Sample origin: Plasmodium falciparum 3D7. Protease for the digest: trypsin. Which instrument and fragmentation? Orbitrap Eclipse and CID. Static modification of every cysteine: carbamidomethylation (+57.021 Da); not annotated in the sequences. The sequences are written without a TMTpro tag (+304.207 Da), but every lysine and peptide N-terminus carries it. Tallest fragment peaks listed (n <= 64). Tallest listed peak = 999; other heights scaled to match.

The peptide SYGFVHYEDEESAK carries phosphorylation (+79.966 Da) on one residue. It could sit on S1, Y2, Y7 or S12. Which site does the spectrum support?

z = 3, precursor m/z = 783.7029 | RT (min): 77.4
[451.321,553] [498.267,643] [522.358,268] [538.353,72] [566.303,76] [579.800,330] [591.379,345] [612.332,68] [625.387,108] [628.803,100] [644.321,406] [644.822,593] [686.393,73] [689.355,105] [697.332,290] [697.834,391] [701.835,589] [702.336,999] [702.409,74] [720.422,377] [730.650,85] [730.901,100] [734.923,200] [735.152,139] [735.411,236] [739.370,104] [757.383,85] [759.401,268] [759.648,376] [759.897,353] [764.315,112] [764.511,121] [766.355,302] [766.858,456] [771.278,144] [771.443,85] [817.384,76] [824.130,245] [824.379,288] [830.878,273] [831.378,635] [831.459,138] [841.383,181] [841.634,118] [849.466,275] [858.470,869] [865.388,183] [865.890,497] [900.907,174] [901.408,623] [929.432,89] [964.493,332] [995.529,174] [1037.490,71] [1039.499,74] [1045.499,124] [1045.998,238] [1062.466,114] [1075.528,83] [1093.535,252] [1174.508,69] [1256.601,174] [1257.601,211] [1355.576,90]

The site of modification is S12; the peptide is SYGFVHYEDEES(ph)AK. Evidence: b7^2 at 579.800, b8^2 at 644.321 and b9^2 at 701.835. Fits S12. Does not fit Y7. Take b6^2 at 498.267, b9^2 at 701.835 and b5 at 858.470: this evidence fits S12 and not Y2. b6^2 at 498.267, b9^2 at 701.835 and b5 at 858.470 can be explained by S12 but not by S1.

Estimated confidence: firm, 99%
Fragment assignments: 451.321 (y1), 498.267 (b6^2), 522.358 (y2), 579.800 (b7^2), 591.379 (y3-98), 612.332 (b3), 628.803 (y8-98^2), 644.321 (b8^2), 644.822 (b8^2 M+1), 689.355 (y3), 697.332 (y9-98^2), 697.834 (y9-98^2 M+1), 701.835 (b9^2), 702.336 (b9^2 M+1), 720.422 (y4-98), 759.401 (b4), 766.355 (b10^2), 766.858 (b10^2 M+1), 830.878 (b11^2), 849.466 (y5-98), 858.470 (b5), 865.388 (b12-98^2), 900.907 (b13-98^2), 929.432 (y5-18), 964.493 (y6-98), 995.529 (b6), 1062.466 (y6), 1093.535 (y7-98), 1256.601 (y8-98), 1257.601 (y8-98 M+1)